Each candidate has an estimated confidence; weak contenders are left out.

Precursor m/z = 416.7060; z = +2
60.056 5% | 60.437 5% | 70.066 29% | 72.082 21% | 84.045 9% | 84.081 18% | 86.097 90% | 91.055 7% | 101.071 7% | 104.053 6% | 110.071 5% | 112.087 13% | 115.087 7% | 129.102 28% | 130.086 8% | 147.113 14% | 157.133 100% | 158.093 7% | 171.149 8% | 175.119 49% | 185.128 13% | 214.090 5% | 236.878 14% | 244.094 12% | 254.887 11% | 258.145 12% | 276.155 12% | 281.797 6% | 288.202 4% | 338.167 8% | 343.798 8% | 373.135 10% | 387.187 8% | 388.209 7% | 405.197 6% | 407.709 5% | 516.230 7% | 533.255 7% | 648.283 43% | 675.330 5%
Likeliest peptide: AIDQEEK
Conf.: almost certain, 98%
Modified residues: none
Calculated mass: 831.3974 Da
Mass error: +0.0 ppm
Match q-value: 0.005
Protein: Lysophosphatidylcholine acyltransferase 1 (LPCAT1, Q8NF37)
Organism: Homo sapiens
Annotation: 147.113 [y1] | 276.155 [y2] | 405.197 [y3] | 533.255 [y4] | 648.283 [y5] | 185.128 [b2] | 129.102 [y1-18] | 130.086 [y1-17] | 258.145 [y2-18] | 387.187 [y3-18] | 516.230 [y4-17] | 157.133 [a2] | 244.094 [internal DQ] | 373.135 [internal DQE] | 84.045 [imm(E-18)] | 84.081 [imm(K-17)] | 86.097 [imm(L/I)] | 101.071 [imm(Q)]

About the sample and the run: The sample was taken from Homo sapiens. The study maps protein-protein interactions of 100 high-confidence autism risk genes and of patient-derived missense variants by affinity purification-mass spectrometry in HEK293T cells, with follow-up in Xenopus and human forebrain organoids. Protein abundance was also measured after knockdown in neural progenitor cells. Conditions of this sample: method: Orbitrap Fusion Lumos, label-free. Enzyme used for proteolysis: trypsin. Fragmentation technique: HCD.